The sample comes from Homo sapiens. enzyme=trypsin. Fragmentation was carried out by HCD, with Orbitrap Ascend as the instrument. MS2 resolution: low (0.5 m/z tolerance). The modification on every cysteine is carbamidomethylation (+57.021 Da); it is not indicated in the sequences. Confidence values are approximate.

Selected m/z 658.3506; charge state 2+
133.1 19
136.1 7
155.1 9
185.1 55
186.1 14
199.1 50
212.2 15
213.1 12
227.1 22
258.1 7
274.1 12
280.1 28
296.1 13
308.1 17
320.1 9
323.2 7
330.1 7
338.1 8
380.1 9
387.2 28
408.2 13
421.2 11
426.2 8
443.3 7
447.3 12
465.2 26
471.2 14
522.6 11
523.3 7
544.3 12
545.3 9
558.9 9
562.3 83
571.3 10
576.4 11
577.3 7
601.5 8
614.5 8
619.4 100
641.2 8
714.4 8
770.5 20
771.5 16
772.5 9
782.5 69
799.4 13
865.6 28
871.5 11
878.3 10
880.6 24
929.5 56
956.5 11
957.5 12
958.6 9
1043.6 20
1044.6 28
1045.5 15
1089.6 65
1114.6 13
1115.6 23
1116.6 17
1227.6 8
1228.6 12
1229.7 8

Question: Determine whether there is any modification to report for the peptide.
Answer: Yes; a heavy SILAC label on K12.

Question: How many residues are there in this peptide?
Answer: Residue count: 12.

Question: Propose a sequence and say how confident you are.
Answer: {"ILCFYGPPGVGK(+8.01)": "high"}

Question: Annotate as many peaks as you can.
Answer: imm. Y (136.1), y(1)+ (155.1), a(2)+ (199.1), y(2)+ (212.2), b(2)+ (227.1), b(3)+ (387.2), y(5)-H2O+ (447.3), y(5)+ or y(9)++ (465.2), y(6)+ (562.3), y(7)+ (619.4), y(8)+ (782.5), y(9)+ (929.5), y(10)+ (1089.6)

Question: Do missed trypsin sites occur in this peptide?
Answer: Zero.

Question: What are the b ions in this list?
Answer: b2 and b3.